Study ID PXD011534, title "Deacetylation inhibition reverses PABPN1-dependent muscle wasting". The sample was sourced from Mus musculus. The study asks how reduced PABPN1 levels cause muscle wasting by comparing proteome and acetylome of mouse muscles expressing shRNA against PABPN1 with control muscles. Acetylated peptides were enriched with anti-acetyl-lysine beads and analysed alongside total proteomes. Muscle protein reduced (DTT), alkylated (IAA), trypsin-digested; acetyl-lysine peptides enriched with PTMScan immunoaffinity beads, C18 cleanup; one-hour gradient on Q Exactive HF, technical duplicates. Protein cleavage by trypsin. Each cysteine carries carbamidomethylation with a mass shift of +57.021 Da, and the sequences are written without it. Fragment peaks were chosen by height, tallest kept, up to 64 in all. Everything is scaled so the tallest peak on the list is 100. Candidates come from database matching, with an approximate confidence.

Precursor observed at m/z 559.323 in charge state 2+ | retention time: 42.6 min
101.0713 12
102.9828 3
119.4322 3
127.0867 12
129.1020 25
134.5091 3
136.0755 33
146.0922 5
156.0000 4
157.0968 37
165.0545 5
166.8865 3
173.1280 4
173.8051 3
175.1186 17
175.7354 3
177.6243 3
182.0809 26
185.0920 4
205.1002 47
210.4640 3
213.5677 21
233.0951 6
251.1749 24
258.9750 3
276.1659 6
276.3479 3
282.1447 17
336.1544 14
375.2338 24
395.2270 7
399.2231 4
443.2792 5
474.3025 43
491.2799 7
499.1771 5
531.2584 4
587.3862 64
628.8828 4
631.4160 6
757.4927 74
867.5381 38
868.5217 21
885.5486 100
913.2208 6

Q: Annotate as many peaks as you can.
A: y(1) +R (175.1186), y(2) +T (276.1659), y(3) +V (375.2338), y(4) +V (474.3025), y(5) +L (587.3862), y(6) +K(+42.01) (757.4927), y(7) +Q (885.5486), y(7)(2+) (443.2792), b(2) +TM (233.0951), b(4) +QK(+42.01) (531.2584), y(7)-H2O (867.5381), y(7)-NH3 (868.5217), a(2) (205.1002), Q immonium (101.0713)

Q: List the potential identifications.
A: TMQK(+42.01)LVVTR
ID confidence: very high, 99%

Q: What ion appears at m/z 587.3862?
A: Peak at m/z 587.3862, assigned y(5): the last 5 residues (LVVTR), charge 1+.

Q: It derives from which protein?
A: Prostaglandin reductase-3 (Ptgr3, Q8BGC4), residues 32 to 40.